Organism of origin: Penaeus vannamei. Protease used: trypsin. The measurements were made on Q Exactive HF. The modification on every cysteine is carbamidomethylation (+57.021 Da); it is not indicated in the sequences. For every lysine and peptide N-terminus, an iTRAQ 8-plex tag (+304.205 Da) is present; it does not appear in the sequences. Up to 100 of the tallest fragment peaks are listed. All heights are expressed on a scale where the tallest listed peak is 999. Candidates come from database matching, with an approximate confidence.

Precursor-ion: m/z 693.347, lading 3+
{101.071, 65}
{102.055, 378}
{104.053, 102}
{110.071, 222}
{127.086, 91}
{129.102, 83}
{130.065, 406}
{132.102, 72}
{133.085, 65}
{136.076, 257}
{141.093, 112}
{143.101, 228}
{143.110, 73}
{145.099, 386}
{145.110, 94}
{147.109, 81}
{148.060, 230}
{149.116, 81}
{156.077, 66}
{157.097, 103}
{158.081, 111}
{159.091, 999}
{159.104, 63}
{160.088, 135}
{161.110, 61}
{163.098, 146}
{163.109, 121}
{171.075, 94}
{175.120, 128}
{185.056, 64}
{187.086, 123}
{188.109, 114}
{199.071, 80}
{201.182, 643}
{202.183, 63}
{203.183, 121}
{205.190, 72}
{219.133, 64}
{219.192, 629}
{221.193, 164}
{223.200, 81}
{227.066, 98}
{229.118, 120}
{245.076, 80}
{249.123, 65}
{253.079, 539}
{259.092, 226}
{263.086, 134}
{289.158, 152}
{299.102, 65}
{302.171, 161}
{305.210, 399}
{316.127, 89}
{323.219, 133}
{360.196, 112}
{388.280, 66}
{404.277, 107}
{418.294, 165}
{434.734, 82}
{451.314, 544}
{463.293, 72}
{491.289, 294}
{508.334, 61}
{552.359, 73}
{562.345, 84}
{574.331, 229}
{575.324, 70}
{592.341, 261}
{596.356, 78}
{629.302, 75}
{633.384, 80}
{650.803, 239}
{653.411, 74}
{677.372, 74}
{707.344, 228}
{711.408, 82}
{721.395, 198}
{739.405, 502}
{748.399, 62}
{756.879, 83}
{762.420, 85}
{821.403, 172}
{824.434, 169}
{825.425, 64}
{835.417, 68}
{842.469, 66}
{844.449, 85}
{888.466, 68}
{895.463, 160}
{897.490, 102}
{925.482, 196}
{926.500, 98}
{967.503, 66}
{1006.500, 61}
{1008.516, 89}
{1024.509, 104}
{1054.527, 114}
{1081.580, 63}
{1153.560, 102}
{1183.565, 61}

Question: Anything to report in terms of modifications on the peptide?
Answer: No, nothing to report.

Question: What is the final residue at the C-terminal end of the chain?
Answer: E = glutamate.

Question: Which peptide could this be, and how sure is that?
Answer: WTFWEEAKEDE [0.99]

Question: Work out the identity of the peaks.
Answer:
m/z 102.055: E immonium
m/z 148.060: y1
m/z 159.091: W immonium
m/z 245.076: y2-18
m/z 263.086: y2
m/z 305.210: intact tag
m/z 463.293: a1
m/z 491.289: b1
m/z 574.331: b2-18
m/z 592.341: b2
m/z 633.384: EAK internal
m/z 677.372: KED internal
m/z 711.408: a3
m/z 721.395: b3-18
m/z 739.405: b3
m/z 824.434: y4
m/z 895.463: y5
m/z 897.490: a4
m/z 925.482: b4
m/z 1006.500: y6-18
m/z 1024.509: y6
m/z 1054.527: b5
m/z 1153.560: y7
m/z 1183.565: b6

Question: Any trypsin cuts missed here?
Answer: 1 left uncut: after K8.